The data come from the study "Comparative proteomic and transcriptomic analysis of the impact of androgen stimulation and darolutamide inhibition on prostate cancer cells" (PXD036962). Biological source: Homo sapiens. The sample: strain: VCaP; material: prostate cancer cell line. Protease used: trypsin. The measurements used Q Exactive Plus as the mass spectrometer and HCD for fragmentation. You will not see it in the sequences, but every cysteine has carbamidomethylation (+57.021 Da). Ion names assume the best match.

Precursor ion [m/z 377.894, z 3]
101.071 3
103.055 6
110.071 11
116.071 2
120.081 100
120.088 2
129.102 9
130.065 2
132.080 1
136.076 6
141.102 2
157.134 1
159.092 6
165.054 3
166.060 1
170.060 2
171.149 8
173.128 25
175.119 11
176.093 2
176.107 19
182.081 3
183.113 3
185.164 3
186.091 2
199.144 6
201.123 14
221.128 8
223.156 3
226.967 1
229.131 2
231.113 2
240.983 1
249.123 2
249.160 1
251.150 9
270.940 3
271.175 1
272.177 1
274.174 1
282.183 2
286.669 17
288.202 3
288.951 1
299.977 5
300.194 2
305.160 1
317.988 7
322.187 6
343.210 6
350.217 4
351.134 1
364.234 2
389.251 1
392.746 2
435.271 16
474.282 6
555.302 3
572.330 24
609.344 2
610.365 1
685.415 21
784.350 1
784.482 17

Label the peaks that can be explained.
175.119 [y1 +R], 322.187 [y2 +F], 435.271 [y3 +I], 572.330 [y4 +H], 286.669 [y4²⁺], 685.415 [y5 +L], 343.210 [y5²⁺], 784.482 [y6 +V], 392.746 [y6²⁺], 249.123 [b2 +FT], 305.160 [y2-NH3], 555.302 [y4-NH3], 231.113 [b2-H2O], 221.128 [a2], 171.149 [internal VV-CO], 173.128 [internal TV-CO], 183.113 [internal TV-H2O], 199.144 [internal VV], 201.123 [internal TV], 223.156 [internal LH-CO], 251.150 [internal LH], 282.183 [internal TVV-H2O], 300.194 [internal TVV], 350.217 [internal VLH], 364.234 [internal LHI], 110.071 [Imm-H], 120.081 [Imm-F]

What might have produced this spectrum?
FTVVLHIFR - 99%

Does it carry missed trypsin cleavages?
Missed cleavages: none.